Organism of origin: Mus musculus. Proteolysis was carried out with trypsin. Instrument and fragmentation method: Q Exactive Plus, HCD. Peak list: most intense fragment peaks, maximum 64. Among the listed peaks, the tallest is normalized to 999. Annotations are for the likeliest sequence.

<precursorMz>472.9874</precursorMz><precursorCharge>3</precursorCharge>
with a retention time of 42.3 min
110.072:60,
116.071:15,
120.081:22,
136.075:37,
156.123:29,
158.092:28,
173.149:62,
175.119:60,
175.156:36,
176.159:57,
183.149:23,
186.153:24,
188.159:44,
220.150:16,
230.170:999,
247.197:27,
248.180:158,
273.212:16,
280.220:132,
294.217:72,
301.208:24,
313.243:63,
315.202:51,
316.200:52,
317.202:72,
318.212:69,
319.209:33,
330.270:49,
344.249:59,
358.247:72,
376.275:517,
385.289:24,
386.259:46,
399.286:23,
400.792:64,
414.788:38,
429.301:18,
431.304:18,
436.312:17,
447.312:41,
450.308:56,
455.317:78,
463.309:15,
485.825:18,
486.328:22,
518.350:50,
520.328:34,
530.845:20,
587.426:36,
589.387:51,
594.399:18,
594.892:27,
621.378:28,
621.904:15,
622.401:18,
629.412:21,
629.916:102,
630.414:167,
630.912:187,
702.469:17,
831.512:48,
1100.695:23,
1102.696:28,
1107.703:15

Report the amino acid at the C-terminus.
Lysine, symbol K.

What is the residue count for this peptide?
The peptide is 7 residues long.

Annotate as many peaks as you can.
whole tag = 230.170, b1++ = 294.217, b2++ = 358.247, y1 = 376.275, b3++ = 414.788, y2-H2O = 429.301, y2 = 447.312, b4++ = 450.308, b5++ = 485.825, b5++ isotope = 486.328, y3 = 518.350, b1 = 587.426, y4 = 589.387, y5 = 702.469

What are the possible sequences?
[+229.1629]-K[+229.1629]QLAAAK[+229.1629] (95%)

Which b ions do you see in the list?
b1, b2, b3, b4 and b5.

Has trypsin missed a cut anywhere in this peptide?
The number of missed sites is 1: after K1.

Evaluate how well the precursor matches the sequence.
Calculation gives m/z 472.9884, hence an error of -2.0 ppm.

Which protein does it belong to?
Tartrate-resistant acid phosphatase type 5 (Acp5, Q05117), residues 192 to 198.